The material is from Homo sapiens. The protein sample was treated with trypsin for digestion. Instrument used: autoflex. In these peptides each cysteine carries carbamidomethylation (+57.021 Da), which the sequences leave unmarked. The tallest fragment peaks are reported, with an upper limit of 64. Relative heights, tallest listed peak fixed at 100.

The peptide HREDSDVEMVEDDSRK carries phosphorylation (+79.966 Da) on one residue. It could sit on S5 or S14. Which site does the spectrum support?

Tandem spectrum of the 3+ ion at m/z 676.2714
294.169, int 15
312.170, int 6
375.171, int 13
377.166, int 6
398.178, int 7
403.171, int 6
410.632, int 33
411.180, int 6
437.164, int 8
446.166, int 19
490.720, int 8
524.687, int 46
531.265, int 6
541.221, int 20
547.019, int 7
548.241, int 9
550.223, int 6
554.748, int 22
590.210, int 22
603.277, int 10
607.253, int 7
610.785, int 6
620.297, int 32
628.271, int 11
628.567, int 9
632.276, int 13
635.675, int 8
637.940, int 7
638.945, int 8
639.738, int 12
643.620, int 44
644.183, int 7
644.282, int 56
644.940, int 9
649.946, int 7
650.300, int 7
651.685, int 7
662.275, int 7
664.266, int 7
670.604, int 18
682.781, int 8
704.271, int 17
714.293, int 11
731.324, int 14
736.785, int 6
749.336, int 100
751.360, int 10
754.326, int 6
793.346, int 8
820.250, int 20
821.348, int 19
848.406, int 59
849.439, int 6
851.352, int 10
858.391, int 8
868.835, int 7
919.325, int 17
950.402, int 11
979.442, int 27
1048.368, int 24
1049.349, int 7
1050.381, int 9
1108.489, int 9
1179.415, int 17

It sits on S5: HREDS[+79.9663]DVEMVEDDSRK. Fits S5, not S14: b8++ at 524.687, y6 at 749.336 and y7 at 848.406.

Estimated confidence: 0.99
Explained peaks:
  620.30 y5
  749.34 y6
  375.17 y6++
  848.41 y7
  979.44 y8
  1108.49 y9
  554.75 y9++
  294.17 b2
  820.25 b6
  410.63 b6++
  919.33 b7
  1048.37 b8
  524.69 b8++
  1179.42 b9
  590.21 b9++
  639.74 b10++
  704.27 b11++
  603.28 y5-NH3
  731.32 y6-H2O
  736.79 y12-NH3++
  607.25 b5-H3PO4
  821.35 b7-H3PO4
  411.18 b7-H3PO4++
  950.40 b8-H3PO4
  541.22 b9-H3PO4++
  643.62 precursor-H3PO4+++
  670.60 precursor-NH3+++